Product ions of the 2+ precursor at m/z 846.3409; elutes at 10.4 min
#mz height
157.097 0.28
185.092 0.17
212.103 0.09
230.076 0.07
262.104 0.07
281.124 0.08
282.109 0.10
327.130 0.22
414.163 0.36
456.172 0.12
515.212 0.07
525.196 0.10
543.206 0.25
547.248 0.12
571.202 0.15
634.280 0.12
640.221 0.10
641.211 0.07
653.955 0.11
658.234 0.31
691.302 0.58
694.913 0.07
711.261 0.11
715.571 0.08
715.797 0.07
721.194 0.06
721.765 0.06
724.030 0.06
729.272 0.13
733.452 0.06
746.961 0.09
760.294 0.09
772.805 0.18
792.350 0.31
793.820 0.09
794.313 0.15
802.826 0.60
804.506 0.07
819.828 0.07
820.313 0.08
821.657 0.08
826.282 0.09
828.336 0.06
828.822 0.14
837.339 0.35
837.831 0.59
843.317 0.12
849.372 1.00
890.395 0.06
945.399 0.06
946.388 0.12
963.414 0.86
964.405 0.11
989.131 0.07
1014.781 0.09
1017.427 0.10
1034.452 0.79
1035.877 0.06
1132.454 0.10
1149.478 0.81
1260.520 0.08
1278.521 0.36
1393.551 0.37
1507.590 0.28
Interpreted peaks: 262.10 [y2], 547.25 [y4], 634.28 [y5], 691.30 [y6], 792.35 [y7], 849.37 [y8], 963.41 [y9], 1034.45 [y10], 1149.48 [y11], 1278.52 [y12], 1393.55 [y13], 1507.59 [y14], 802.83 [y15^2], 185.09 [b2], 414.16 [b4], 543.21 [b5], 658.23 [b6], 729.27 [b7], 843.32 [b8], 715.80 [b14^2], 945.40 [y9-18], 946.39 [y9-17], 1017.43 [y10-17], 1132.45 [y11-17], 1260.52 [y12-18], 793.82 [y15-18^2], 794.31 [y15-17^2], 281.12 [b3-18], 282.11 [b3-17], 525.20 [b5-18], 640.22 [b6-18], 641.21 [b6-17], 711.26 [b7-18], 826.28 [b8-17], 157.10 [a2], 515.21 [a5], 837.34 [precursor-18^2], 837.83 [precursor-17^2], 212.10 [PN internal], 230.08 [ND internal], 327.13 [PND internal], 456.17 [PNDE internal], 571.20 [PNDED internal]
Best match: SPNDEDANGTGSRENE (0.99)
Mods: none | Formula: C63H98N22O33 | Precursor error: +0.3 ppm | Explained intensity: 86% | Cleavages seen: 13 of 15 | Protein match: Uncharacterized protein (KIW84_064789, A0A9D4WFA7) | Location: 160-175 | Species: Pisum sativum | Measured neutral mass: 1690.667 Da | Order not shown by the fragments: R13-E14, N15-E16

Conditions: Species of origin: Lathyrus oleraceus. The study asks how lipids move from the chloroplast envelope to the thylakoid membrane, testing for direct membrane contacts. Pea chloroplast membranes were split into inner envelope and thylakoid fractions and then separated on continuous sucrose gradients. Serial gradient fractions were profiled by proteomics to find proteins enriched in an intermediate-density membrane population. Conditions of this sample: material: chloroplast membrane fraction; extract: sucrose gradient membrane fraction, in-gel tryptic digest. The proteins underwent trypsin digestion. Mass spectrometer used: Orbitrap Eclipse.